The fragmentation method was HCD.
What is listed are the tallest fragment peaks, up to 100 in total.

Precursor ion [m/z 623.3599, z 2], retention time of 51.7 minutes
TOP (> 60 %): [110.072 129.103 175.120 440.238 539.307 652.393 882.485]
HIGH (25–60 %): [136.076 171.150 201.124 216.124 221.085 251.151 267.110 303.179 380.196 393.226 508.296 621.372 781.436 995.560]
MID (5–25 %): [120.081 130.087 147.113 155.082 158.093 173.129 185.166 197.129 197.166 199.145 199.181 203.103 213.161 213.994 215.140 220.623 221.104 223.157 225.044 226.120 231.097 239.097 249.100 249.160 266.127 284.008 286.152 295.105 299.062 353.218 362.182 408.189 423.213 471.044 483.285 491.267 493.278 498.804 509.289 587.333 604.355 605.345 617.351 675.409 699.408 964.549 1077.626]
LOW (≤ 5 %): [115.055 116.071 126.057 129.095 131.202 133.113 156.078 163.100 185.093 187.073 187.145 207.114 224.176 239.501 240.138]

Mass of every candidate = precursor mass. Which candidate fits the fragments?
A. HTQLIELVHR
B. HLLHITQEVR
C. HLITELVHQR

Which one? C, HLITELVHQR.

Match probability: 99%
Assignments: 175.120 (y1+), 303.179 (y2+), 440.238 (y3+), 539.307 (y4+), 652.393 (y5+), 781.436 (y6+), 882.485 (y7+), 995.560 (y8+), 251.151 (b2+), 158.093 (y1-NH3+), 286.152 (y2-NH3+), 423.213 (y3-NH3+), 223.157 (a2+), 185.166 (int. LV-CO), 187.145 (int. IT-CO), 197.129 (int. IT-H2O), 203.103 (int. TE-CO), 213.161 (int. LV), 215.140 (int. IT), 231.097 (int. TE), 266.127 (int. HQ), 110.072 (immonium H)